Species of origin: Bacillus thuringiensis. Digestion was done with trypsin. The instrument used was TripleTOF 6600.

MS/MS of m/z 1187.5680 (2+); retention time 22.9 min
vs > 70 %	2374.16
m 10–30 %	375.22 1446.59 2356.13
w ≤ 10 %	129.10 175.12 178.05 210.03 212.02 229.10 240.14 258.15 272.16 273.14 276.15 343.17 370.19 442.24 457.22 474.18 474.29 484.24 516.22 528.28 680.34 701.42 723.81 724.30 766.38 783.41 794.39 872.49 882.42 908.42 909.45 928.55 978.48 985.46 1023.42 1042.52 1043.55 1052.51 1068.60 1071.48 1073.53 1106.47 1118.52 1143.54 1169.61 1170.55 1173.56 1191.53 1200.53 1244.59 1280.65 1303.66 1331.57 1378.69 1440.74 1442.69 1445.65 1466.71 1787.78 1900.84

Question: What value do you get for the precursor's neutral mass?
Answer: In daltons, 2373.121, from (m/z − 1.00728) × 2.

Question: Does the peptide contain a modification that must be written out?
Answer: Negative.

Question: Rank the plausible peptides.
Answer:
1. SAIANAEHNYEMDINNLVVEK: 0.99

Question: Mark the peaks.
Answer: 129.10 -> y1-H2O, 258.15 -> y2-H2O, 272.16 -> b3, 276.15 -> y2, 375.22 -> y3, 474.29 -> y4, 528.28 -> b6, 701.42 -> y6, 723.81 -> b13++, 794.39 -> b8, 908.42 -> b9, 928.55 -> y8, 1043.55 -> y9, 1071.48 -> b10, 1200.53 -> b11, 1303.66 -> y11, 1331.57 -> b12, 1446.59 -> b13, 1466.71 -> y12, 1787.78 -> b16, 1900.84 -> b17

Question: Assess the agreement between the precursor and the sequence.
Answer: From the calculated m/z, 1187.5708, an error of -2.4 ppm follows.

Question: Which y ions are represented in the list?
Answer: y2, y3, y4, y6, y8, y9, y11 and y12.

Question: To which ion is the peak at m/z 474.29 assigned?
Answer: The peak at m/z 474.29 is the ion y4, which here means the last 4 residues (VVEK), charge 1+.

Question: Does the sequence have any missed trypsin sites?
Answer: None present.